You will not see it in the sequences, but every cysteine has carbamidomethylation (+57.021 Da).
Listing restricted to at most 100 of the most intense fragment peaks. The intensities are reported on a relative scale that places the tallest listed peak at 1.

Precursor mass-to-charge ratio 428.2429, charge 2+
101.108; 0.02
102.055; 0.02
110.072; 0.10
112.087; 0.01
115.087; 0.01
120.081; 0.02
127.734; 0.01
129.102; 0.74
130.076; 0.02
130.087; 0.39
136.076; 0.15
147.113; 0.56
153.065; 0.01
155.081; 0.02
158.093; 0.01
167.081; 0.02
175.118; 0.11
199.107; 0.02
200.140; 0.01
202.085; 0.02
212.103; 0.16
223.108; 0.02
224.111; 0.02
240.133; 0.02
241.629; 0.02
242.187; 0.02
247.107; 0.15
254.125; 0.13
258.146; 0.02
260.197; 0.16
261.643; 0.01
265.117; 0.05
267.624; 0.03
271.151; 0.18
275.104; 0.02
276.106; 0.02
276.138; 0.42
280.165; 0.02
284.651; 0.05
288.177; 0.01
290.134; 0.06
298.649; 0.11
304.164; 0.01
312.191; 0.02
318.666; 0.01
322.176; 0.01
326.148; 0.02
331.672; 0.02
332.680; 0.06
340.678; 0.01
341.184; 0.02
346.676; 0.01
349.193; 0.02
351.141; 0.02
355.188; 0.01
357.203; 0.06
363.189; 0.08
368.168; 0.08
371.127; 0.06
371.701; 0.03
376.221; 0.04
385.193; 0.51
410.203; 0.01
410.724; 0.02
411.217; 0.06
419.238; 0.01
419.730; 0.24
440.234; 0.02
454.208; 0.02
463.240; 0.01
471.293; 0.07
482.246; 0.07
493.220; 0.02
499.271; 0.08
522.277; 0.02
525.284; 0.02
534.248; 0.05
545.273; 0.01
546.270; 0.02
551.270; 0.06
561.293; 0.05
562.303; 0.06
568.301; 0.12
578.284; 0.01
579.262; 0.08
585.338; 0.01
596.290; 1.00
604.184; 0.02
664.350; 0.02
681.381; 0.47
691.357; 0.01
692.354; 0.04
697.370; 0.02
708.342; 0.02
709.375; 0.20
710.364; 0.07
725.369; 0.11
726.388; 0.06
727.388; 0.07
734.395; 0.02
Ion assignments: K immonium at 101.11, R-NH3 immonium at 112.09, y1-H2O at 129.10, y1-NH3 at 130.09, y1 at 147.11, NP internal at 212.10, b4 2+ at 241.63, y2-H2O at 242.19, b2-NH3 at 254.13, y2 at 260.20, b2 at 271.15, b5-NH3 2+ at 290.13, b5 2+ at 298.65, NPN internal at 326.15, b6-NH3 2+ at 346.68, b6 2+ at 355.19, a3 at 357.20, b3-NH3 at 368.17, b3 at 385.19, p-H2O 2+ at 419.24, p-NH3 2+ at 419.73, y4 at 471.29, b4 at 482.25, b5-H2O at 578.28, b5-NH3 at 579.26, y5 at 585.34, b5 at 596.29, a6 at 681.38, b6-H2O at 691.36, b6-NH3 at 692.35, b6 at 709.38
Sequences that fit:
#1 NRNPNLK, probability 0.95
Mods: none; Calculated monoisotopic mass: 854.4722 Da; Precursor error: -1.2 ppm; Matched intensity: 65%; Bonds covered: 5 of 6; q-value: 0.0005; Taxon: Homo sapiens; Residues whose order the peaks leave open: N1-R2

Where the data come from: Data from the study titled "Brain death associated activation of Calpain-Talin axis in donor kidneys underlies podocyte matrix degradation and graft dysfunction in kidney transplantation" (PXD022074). The sample under study is from Homo sapiens. Proteins were digested with trypsin. The mass spectrometer used for acquisition was Q Exactive HF.